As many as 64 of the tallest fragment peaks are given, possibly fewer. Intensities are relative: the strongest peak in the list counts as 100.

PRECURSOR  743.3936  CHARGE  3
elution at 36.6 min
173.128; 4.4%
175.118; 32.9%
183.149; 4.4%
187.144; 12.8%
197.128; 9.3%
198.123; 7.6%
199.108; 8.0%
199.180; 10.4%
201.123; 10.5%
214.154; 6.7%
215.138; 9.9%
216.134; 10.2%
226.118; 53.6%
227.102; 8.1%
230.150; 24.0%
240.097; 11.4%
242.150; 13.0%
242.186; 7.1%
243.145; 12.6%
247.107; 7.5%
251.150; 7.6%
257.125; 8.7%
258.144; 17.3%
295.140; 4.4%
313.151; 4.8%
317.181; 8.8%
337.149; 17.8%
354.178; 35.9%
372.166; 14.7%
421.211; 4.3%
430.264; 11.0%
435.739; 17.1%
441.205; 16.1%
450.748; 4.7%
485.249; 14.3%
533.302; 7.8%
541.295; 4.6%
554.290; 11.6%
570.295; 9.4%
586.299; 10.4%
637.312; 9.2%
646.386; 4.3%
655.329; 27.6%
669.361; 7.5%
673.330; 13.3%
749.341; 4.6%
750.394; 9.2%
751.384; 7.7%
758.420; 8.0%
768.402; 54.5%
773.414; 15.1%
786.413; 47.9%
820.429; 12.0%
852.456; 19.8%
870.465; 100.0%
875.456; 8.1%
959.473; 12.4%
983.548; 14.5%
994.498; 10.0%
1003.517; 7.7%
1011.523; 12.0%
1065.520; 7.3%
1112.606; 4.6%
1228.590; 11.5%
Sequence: [+57.0215]-VILHLKEDQTEYLEERR
Estimated probability: 0.10
Alternatives: VILH[+57.0215]LKEDQTEYLEERR (0.10)
Interpreted peaks, taking the likeliest candidate:
173.128; 4.4% ?
175.118; 32.9% y1
183.149; 4.4% ?
187.144; 12.8% ?
197.128; 9.3% ?
198.123; 7.6% ?
199.108; 8.0% ?
199.180; 10.4% ?
201.123; 10.5% ?
214.154; 6.7% ?
215.138; 9.9% ?
216.134; 10.2% ?
226.118; 53.6% ?
227.102; 8.1% ?
230.150; 24.0% ?
240.097; 11.4% ?
242.150; 13.0% ?
242.186; 7.1% a2
243.145; 12.6% ?
247.107; 7.5% ?
251.150; 7.6% ?
257.125; 8.7% ?
258.144; 17.3% ?
295.140; 4.4% ?
313.151; 4.8% ?
317.181; 8.8% ?
337.149; 17.8% ?
354.178; 35.9% ?
372.166; 14.7% ?
421.211; 4.3% ?
430.264; 11.0% ?
435.739; 17.1% ?
441.205; 16.1% ?
450.748; 4.7% ?
485.249; 14.3% ?
533.302; 7.8% ?
541.295; 4.6% ?
554.290; 11.6% ?
570.295; 9.4% ?
586.299; 10.4% ?
637.312; 9.2% ?
646.386; 4.3% ?
655.329; 27.6% ?
669.361; 7.5% ?
673.330; 13.3% ?
749.341; 4.6% ?
750.394; 9.2% ?
751.384; 7.7% ?
758.420; 8.0% ?
768.402; 54.5% ?
773.414; 15.1% ?
786.413; 47.9% ?
820.429; 12.0% b13 2+
852.456; 19.8% ?
870.465; 100.0% ?
875.456; 8.1% ?
959.473; 12.4% ?
983.548; 14.5% ?
994.498; 10.0% y7
1003.517; 7.7% ?
1011.523; 12.0% ?
1065.520; 7.3% ?
1112.606; 4.6% ?
1228.590; 11.5% ?

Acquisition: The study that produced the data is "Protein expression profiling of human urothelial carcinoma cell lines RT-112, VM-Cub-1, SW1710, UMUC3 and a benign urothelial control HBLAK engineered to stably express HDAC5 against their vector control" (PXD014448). The sample was sourced from Homo sapiens. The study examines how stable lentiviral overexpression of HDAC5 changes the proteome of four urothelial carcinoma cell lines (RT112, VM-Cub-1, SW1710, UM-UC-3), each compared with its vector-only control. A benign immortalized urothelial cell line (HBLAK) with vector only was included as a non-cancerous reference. Experimental condition: strain: UM-UC-3; material: cultured cells; genotype: HDAC5 overexpression (lentiviral); health: urothelial carcinoma; medium: DMEM GlutaMAX with 10% fetal calf serum. Digested with trypsin. Spectra from Q Exactive, fragmentation method HCD.